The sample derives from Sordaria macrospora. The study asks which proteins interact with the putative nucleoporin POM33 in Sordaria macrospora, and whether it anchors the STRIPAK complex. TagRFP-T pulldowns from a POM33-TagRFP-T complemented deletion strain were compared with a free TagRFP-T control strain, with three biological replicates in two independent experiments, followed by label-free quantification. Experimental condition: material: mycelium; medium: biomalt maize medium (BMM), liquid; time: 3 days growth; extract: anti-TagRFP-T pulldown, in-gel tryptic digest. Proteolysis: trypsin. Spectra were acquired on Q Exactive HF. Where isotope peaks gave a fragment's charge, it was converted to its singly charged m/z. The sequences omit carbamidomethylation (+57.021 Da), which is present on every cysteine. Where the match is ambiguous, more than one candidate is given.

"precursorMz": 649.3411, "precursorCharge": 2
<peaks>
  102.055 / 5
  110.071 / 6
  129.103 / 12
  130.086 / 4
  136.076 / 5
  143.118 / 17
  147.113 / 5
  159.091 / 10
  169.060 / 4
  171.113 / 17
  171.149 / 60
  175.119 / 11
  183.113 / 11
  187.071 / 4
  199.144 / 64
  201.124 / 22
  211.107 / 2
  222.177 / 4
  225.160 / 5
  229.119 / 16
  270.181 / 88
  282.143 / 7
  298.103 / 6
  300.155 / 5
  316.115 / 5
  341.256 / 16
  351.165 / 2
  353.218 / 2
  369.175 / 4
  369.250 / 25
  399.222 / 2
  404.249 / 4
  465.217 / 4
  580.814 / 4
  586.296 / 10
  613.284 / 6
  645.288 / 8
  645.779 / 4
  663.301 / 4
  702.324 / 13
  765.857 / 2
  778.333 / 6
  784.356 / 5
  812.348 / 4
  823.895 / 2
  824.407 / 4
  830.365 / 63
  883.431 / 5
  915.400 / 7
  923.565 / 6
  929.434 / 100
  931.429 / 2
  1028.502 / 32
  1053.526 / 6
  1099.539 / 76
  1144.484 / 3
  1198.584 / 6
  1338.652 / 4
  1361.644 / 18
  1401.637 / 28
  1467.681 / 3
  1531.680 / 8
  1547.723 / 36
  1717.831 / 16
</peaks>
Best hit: VVAVVES[Formyl]PQGER (fairly confident, 90%)
Modified residues: formylation on S7 | Mass error: +0.2 ppm | Bonds covered: 7 of 11 | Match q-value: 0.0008 | Stretches of unproven order: P8-E11
Identified fragments:
102.055 E immonium
143.118 internal-VA-CO
169.060 internal-GE-H2O
171.113 internal-VA
171.149 a2
175.119 y1
187.071 internal-GE
199.144 b2
201.124 internal-VE-CO
211.107 internal-VE-H2O
229.119 internal-VE
270.181 b3
341.256 a4
351.165 y6(2+)
369.250 b4
399.222 internal-AVVE
465.217 y8(2+)
586.296 y5
812.348 y7-H2O
830.365 y7
929.434 y8
1028.502 y9
1099.539 y10